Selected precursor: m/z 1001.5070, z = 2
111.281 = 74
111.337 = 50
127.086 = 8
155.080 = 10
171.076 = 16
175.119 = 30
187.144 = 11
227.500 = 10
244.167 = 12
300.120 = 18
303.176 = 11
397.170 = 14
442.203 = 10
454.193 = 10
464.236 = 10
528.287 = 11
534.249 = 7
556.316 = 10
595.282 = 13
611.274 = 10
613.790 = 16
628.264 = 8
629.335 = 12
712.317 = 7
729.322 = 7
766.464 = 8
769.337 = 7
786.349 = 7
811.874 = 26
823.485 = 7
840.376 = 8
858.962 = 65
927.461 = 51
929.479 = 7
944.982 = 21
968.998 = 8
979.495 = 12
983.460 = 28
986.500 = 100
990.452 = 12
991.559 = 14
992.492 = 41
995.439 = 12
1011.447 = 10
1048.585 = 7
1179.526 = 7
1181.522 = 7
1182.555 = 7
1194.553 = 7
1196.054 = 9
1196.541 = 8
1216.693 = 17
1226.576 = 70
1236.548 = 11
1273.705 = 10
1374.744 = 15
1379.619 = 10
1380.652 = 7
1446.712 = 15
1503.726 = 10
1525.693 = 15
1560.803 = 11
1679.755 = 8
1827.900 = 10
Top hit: [Delta:H(2)C(2)]-SGDRGETGPAGPAGPIGPVGAR
Match confidence: 55%
Labelled peaks: y(19)^2 (858.962) | precursor-H2O^2 (992.492) | y(1) (175.119) | y(21)^2 (944.982) | y(14) (1216.693) | b(2) (171.076) | b(16) (1446.712) | y(16) (1374.744) | y(11) (991.559) | y(3) (303.176) | y(18) (1560.803) | b(14) (1236.548) | b(4) (442.203) | y(15) (1273.705) | b(11) (1011.447) | y(6) (556.316) | b(21) (1827.900) | b(17) (1503.726) | b(6) (628.264) | y(8) (766.464) | y(12) (1048.585) | y(9) (823.485) | b(7) (729.322) | b(8) (786.349) | b(13) (1179.526)

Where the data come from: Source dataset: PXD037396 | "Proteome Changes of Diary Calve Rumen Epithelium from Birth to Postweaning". Organism(s): Bos taurus. Sample details: strain: Holstein; material: rumen epithelium. The proteins had been digested by trypsin. MS/MS on Q Exactive HF, fragmentation by HCD.